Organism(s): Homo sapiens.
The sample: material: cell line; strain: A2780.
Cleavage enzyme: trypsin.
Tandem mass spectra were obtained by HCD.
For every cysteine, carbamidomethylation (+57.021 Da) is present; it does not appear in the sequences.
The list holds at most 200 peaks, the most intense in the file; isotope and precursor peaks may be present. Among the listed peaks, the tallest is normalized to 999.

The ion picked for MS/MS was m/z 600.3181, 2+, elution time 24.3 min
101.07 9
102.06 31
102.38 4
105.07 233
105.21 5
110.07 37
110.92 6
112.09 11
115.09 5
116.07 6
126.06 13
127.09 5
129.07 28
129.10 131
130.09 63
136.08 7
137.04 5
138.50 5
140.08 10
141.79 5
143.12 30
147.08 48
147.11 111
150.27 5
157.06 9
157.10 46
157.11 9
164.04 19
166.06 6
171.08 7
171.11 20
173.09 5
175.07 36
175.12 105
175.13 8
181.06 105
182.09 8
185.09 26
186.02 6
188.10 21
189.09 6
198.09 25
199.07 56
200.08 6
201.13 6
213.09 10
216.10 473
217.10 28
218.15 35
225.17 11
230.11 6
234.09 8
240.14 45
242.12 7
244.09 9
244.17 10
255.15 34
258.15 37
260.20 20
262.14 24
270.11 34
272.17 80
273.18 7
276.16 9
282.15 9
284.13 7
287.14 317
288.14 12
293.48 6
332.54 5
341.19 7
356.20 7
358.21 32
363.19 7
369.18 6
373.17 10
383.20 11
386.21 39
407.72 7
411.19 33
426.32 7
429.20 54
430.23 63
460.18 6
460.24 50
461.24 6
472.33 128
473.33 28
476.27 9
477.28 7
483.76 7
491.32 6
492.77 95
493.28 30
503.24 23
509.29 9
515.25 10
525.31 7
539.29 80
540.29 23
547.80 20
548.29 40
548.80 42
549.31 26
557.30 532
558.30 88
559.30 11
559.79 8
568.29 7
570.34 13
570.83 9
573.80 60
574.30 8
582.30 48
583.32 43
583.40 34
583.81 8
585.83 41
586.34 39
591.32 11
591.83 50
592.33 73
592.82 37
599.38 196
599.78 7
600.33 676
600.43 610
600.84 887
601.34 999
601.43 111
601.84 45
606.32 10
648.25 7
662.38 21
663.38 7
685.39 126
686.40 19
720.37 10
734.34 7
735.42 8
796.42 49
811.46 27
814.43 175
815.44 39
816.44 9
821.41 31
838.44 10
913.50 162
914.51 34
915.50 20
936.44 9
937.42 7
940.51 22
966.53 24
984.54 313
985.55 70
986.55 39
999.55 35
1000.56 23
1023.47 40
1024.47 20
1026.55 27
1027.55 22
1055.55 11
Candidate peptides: {"SQAVEKPPSEK": 0.99}
Elemental formula: C51H86N14O19
Theoretical neutral mass: 1198.6194 Da
Intensity explained: 38%
From protein: Centromere protein V (CENPV, Q7Z7K6)
Position in protein: 53-63
Observed mass: 1198.622 Da
Ions assigned: 101.07 [imm Q]; 102.06 [imm E]; 129.10 [y1-H2O]; 130.09 [y1-NH3]; 143.12 [AV-CO internal]; 147.11 [y1]; 157.10 [PS-CO internal]; 171.11 [AV internal]; 185.09 [PS internal]; 188.10 [a2]; 198.09 [b2-H2O]; 199.07 [b2-NH3]; 200.08 [b2-NH3 isotope]; 216.10 [b2]; 217.10 [b2 isotope]; 258.15 [y2-H2O]; 270.11 [b3-NH3]; 276.16 [y2]; 282.15 [PPS internal]; 287.14 [b3]; 288.14 [b3 isotope]; 358.21 [a4]; 363.19 [y3]; 369.18 [b4-NH3]; 386.21 [b4]; 407.72 [y7++]; 411.19 [PPSE internal]; 460.24 [y4]; 461.24 [y4 isotope]; 492.77 [y9++]; 493.28 [y9++ isotope]; 515.25 [b5]; 539.29 [y5-H2O]; 547.80 [y10-H2O++]; 548.29 [y10-NH3++]; 557.30 [y5]; 558.30 [y5 isotope]; 559.30 [y5 2nd isotope]; 591.32 [parent-H2O++]; 685.39 [y6]; 686.40 [y6 isotope]; 796.42 [y7-H2O]; 814.43 [y7]; 815.44 [y7 isotope]; 816.44 [y7 2nd isotope]; 913.50 [y8]; 914.51 [y8 isotope]; 915.50 [y8 2nd isotope]; 966.53 [y9-H2O]; 984.54 [y9]; 985.55 [y9 isotope]; 986.55 [y9 2nd isotope]